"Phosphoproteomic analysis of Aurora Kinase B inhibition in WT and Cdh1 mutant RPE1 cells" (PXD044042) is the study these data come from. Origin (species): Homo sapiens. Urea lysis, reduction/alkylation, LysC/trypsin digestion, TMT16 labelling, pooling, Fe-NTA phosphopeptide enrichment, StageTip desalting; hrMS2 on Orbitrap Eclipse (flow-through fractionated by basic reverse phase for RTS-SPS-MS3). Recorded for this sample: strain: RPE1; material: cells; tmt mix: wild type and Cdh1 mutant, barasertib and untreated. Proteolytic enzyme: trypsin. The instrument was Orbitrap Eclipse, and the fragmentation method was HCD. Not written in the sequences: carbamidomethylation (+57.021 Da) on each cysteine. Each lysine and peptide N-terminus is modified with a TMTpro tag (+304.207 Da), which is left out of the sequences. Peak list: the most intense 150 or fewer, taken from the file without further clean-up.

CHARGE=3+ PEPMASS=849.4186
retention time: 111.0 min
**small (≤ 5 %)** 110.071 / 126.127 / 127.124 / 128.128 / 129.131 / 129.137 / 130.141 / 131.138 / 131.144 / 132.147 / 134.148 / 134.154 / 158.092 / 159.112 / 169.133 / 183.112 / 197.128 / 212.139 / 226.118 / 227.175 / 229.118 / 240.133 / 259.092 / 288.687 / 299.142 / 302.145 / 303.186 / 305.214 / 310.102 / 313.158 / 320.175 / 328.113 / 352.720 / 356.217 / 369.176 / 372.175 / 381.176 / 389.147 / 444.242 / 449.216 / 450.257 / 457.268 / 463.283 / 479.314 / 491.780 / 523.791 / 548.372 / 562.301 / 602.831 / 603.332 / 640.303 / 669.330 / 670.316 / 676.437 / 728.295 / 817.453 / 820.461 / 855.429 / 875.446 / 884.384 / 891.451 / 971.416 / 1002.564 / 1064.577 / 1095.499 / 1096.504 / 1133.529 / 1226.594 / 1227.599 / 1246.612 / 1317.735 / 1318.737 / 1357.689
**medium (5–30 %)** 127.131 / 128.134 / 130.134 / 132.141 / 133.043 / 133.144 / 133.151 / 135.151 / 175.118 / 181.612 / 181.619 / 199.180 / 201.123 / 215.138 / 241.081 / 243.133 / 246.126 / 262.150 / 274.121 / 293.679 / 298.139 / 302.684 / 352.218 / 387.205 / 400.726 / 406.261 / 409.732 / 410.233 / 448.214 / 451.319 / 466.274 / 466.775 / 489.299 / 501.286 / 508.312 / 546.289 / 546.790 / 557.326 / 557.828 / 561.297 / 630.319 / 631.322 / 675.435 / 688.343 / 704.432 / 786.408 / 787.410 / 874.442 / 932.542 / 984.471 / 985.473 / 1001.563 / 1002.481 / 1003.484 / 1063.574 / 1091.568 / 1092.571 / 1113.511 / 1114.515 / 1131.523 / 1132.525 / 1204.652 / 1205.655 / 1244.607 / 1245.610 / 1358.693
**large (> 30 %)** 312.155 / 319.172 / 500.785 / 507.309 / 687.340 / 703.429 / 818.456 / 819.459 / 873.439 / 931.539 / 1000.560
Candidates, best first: {"TTPVDLCLLEESVGS(ph)LEGSR": "99%"}
Mods: phosphorylation on S15; Elemental formula: C98[13C]7H178N25[15N]2O41PS; Bonds covered: 16 of 19; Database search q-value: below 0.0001
Explained peaks:
175.118 → y1
262.150 → y2
319.172 → y3
448.214 → y4
561.297 → y5
728.295 → y6
884.384 → y8
971.416 → y9
406.261 → b1
507.309 → b2
703.429 → b4
818.456 → b5
931.539 → b6
1091.568 → b7
1204.652 → b8
1317.735 → b9
158.092 → y1-NH3
302.145 → y3-NH3
630.319 → y6-H3PO4
687.340 → y7-H3PO4
786.408 → y8-H3PO4
873.439 → y9-H3PO4
1002.481 → y10-H3PO4
1131.523 → y11-H3PO4
1244.607 → y12-H3PO4
1357.689 → y13-H3PO4
489.299 → b2-H2O
479.314 → a2
675.435 → a4
1063.574 → a7
169.133 → PV-CO internal
197.128 → PV internal
199.180 → LL-CO internal
201.123 → DL-CO internal
215.138 → LE-CO internal
227.175 → LL internal
229.118 → DL internal
241.081 → EE-H2O internal
243.133 → LE internal
246.126 → LC-CO internal
259.092 → EE internal
274.121 → LC internal
312.155 → PVD internal
356.217 → LLE internal
372.175 → LEE internal
387.205 → LCL internal
389.147 → DLC internal
133.043 → immonium C(cam)
305.214 → intact tag
126.127 → reporter ion
127.124 → reporter ion
127.131 → reporter ion
128.128 → reporter ion
128.134 → reporter ion
129.131 → reporter ion
129.137 → reporter ion
130.134 → reporter ion
130.141 → reporter ion
131.138 → reporter ion
131.144 → reporter ion
132.141 → reporter ion
132.147 → reporter ion
133.144 → reporter ion
133.151 → reporter ion
134.148 → reporter ion
134.154 → reporter ion
135.151 → reporter ion
313.158 → PVD internal isotope
320.175 → y3 isotope
449.216 → y4 isotope
508.312 → b2 isotope
562.301 → y5 isotope
631.322 → y6-H3PO4 isotope
676.437 → a4 isotope
688.343 → y7-H3PO4 isotope
704.432 → b4 isotope
787.410 → y8-H3PO4 isotope
819.459 → b5 isotope
820.461 → b5 2nd isotope
874.442 → y9-H3PO4 isotope
875.446 → y9-H3PO4 2nd isotope
932.542 → b6 isotope
1003.484 → y10-H3PO4 isotope
1064.577 → a7 isotope
1092.571 → b7 isotope
1132.525 → y11-H3PO4 isotope
1133.529 → y11-H3PO4 2nd isotope
1205.655 → b8 isotope
1245.610 → y12-H3PO4 isotope
1246.612 → y12-H3PO4 2nd isotope
1318.737 → b9 isotope
1358.693 → y13-H3PO4 isotope